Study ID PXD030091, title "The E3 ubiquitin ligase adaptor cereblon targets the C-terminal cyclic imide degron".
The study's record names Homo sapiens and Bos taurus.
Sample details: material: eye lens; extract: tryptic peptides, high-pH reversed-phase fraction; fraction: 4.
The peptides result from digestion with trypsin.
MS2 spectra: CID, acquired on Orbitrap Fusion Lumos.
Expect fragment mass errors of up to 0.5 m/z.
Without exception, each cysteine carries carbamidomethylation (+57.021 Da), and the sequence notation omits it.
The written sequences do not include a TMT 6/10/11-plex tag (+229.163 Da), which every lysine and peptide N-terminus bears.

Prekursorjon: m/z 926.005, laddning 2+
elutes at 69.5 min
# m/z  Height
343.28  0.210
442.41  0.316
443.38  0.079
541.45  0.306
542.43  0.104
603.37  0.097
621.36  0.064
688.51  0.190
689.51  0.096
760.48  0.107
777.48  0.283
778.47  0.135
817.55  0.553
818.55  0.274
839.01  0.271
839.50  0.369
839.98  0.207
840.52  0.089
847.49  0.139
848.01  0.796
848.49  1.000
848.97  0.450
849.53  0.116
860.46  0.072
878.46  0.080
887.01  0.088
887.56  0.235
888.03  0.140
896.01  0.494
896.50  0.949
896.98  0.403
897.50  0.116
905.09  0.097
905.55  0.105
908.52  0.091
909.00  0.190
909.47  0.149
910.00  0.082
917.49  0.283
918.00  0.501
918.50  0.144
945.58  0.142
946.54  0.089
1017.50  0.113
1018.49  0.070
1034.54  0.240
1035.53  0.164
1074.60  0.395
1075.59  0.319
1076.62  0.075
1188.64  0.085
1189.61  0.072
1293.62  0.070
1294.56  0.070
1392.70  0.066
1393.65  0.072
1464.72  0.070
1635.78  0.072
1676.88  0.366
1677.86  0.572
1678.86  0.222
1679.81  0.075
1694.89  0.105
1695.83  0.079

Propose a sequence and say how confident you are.
LVVFEQENFQGRR, high

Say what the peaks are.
{"b5": 817.55, "b7": 1074.60, "b12": 1676.88, "b7 13C": 1075.59, "b2": 442.41, "b3": 541.45, "y6": 777.48, "b5 13C": 818.55, "b12(2+)": 839.01, "y8": 1034.54, "b1": 343.28, "b4": 688.51, "y8 13C": 1035.53, "b6": 945.58, "y6 13C": 778.47, "y8-NH3": 1017.50, "y6-NH3": 760.48, "b3 13C": 542.43, "b4 13C": 689.51, "b6 13C": 946.54, "b8": 1188.64, "b2 13C": 443.38, "b8 13C": 1189.61, "y11-NH3 13C": 1393.65, "y10-NH3": 1293.62, "y8-NH3 13C": 1018.49, "y10-NH3 13C": 1294.56, "y11-NH3": 1392.70}

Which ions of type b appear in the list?
b1, b2, b3, b4, b5, b6, b7, b8 and b12.